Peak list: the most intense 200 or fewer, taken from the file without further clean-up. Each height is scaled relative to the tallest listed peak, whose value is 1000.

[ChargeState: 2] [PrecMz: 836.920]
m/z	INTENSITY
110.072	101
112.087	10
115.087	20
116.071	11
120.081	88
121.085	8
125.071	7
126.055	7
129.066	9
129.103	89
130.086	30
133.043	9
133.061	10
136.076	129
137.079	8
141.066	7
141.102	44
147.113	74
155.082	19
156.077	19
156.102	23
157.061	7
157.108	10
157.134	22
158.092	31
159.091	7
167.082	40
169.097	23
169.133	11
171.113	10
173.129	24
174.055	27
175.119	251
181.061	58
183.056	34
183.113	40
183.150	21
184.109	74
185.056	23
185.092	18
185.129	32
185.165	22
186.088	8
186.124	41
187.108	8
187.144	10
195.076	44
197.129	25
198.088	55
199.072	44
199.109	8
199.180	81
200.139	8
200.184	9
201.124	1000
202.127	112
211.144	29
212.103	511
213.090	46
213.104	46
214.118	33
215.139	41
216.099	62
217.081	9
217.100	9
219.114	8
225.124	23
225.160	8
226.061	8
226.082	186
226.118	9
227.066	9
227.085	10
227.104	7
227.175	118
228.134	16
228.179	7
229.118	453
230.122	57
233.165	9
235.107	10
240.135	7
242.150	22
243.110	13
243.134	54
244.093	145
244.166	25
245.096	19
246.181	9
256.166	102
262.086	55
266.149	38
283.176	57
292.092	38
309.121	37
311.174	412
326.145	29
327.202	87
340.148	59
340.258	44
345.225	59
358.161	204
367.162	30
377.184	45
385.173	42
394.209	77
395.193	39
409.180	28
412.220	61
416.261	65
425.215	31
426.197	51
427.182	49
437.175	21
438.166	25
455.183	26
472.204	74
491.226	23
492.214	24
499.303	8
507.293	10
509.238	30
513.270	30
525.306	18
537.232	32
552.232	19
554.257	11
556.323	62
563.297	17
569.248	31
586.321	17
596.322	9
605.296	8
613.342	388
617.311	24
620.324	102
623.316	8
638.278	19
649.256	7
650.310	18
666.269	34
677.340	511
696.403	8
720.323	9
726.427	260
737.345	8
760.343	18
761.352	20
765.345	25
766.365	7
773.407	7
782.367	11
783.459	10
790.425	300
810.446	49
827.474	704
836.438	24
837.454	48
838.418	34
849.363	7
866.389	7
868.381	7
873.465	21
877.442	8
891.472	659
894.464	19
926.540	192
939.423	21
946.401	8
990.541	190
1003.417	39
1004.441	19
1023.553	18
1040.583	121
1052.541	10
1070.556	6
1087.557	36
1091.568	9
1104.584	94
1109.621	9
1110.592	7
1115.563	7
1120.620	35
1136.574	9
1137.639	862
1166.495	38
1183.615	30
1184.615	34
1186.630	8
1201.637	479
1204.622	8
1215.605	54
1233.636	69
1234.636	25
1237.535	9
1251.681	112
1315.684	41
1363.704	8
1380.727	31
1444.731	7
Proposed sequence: DIENPNVTLGGM[Oxidation]AGIR (firm)
PTMs: oxidation on M12; Elemental formula: C69H117N21O25S; Calculated monoisotopic mass: 1671.8250 Da; Intensity explained: 73%; Cleavages seen: 13 of 15; Stretches of unproven order: D1-I2, G14-I15
Labelled peaks:
112.087: R-NH3 immonium
129.066: int AG
157.108: y1-H2O
158.092: y1-NH3
171.113: int LG
175.119: y1
184.109: int NP-CO
186.124: int NV-CO
187.144: int TL-CO
197.129: int TL-H2O
201.124: a2
202.127: a2 isotope
212.103: int NP
213.104: int NP isotope
214.118: int NV
215.139: int TL
216.099: int EN-CO
217.100: int EN-CO isotope
225.124: int IE-H2O
226.082: int EN-H2O
227.085: int EN-H2O isotope
228.134: int LGG
229.118: b2
230.122: b2 isotope
242.150: int AGI
243.134: int IE
244.093: int EN
245.096: int EN isotope
262.086: int GGM[Oxidation]
311.174: int PNV
326.145: int NPN
340.148: b3-H2O
345.225: y3
358.161: b3
412.220: int PNVT
416.261: y4
425.215: int NPNV
472.204: b4
499.303: y5-CH4SO
525.306: int PNVTL
552.232: b5-NH3
556.323: y6-CH4SO
563.297: y5
613.342: y7-CH4SO
620.324: y6
666.269: b6-NH3
677.340: y7
726.427: y8-CH4SO
765.345: b7-NH3
782.367: b7
790.425: y8
827.474: y9-CH4SO
866.389: b8-NH3
873.465: y9-H2O
891.472: y9
926.540: y10-CH4SO
990.541: y10
1040.583: y11-CH4SO
1087.557: y11-NH3
1104.584: y11
1137.639: y12-CH4SO
1183.615: y12-H2O
1184.615: y12-NH3
1201.637: y12
1251.681: y13-CH4SO
1315.684: y13
1380.727: y14-CH4SO
1444.731: y14

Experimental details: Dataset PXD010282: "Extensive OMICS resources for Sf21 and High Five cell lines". The study covers Spodoptera frugiperda and Trichoplusia ni. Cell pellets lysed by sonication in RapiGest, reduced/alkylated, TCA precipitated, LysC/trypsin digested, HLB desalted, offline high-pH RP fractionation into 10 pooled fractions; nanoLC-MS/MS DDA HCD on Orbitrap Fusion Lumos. Conditions of this sample: strain: Sf21; material: cells; extract: tryptic peptides, high pH reversed-phase prefractionated; method: MaxQuant Andromeda peak list, HCD FTMS. Protease used: trypsin. Charge deconvolution was applied to those fragments whose charge was readable.